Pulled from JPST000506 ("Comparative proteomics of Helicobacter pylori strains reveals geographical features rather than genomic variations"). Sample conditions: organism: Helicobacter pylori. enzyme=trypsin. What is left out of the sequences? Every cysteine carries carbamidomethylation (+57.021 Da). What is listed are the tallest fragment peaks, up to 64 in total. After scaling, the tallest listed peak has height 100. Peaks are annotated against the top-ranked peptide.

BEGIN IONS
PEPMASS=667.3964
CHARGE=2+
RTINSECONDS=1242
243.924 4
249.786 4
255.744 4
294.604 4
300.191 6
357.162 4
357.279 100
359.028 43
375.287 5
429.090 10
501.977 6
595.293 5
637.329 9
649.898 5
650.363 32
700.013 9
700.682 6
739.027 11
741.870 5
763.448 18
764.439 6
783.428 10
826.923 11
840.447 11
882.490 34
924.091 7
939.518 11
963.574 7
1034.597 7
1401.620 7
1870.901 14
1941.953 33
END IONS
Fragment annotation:
  300.19 b3+
  650.36 y5+
  763.45 y6+
  963.57 y8+
  1034.60 y9+
Proposed sequence: SVLASLLTFLNR
Match confidence: 90%
Modified residues: none
Monoisotopic mass: 1332.7765 Da
Error: +1.3 ppm
Intensity explained: 16%
Backbone bonds with an ion: 4 of 11
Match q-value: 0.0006
Precursor neutral mass: 1332.778 Da